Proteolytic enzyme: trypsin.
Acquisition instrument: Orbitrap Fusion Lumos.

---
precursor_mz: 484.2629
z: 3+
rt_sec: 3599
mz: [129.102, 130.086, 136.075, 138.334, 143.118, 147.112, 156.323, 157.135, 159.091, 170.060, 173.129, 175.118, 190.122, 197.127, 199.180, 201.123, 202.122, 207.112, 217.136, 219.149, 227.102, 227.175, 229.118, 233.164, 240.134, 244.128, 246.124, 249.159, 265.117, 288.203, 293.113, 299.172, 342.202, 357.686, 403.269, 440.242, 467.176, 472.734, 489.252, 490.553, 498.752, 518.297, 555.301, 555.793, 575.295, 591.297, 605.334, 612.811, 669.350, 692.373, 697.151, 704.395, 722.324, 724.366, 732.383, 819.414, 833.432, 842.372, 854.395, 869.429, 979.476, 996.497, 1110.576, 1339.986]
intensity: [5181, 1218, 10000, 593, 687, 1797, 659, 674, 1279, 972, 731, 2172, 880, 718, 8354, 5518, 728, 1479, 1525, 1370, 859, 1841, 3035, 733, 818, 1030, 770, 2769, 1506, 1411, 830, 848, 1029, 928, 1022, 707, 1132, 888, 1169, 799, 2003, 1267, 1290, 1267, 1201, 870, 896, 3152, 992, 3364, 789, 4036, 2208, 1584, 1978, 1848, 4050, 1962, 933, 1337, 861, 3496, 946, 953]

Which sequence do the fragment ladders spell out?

The neutral mass of the precursor (m/z 484.2629, 3+) is 1449.767 Da.

We read the y series from the C-terminus, starting from water plus a proton (19.018):
y1 147.112: +128.094 = K
y3 403.269: +256.157 = maybe K + Q; order not shown
y4 518.297: +115.028 = D
y? 704.395: +186.098 = maybe W, or S + V; order not shown
y? 833.432: +129.037 = E
y? 996.497: +163.065 = Y
Gap between the last y ion and the whole peptide (MH+): 454.28 = a stretch that the mass alone does not identify

b-ion series, N-terminus onward, starting at 1.007 (a proton):
b2 227.175: +226.168 = tentatively L/I + L/I
b3 342.202: +115.027 = D

b 342.202 plus y 996.497 differs from the neutral mass plus two protons by 113.08 = L/I

Together the steps give [226.168 Da]DLYE[186.098 Da]D[256.157 Da]K, with each open stretch written as its mass. Each L may be isoleucine.

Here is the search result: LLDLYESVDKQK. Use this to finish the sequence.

226.168 Da is LL, whose residues add up to 226.168.
186.098 Da is SV, whose residues add up to 186.100.
256.157 Da is KQ, whose residues add up to 256.154.
Whole peptide: calculated 1449.772 Da, measured 1449.767.

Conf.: very strong
Ions assigned: 129.102: y1-H2O, 130.086: y1-NH3, 136.075: Y immonium, 147.112: y1, 199.180: a2, 201.123: int LD-CO, 227.175: b2, 229.118: int LD, 244.128: int DK, 265.117: int YE-CO, 293.113: int YE, 342.202: b3, 403.269: y3, 498.752: y8^2, 518.297: y4, 555.301: y9^2, 612.811: y10^2, 669.350: y11^2, 704.395: y6, 833.432: y7, 979.476: y8-NH3, 996.497: y8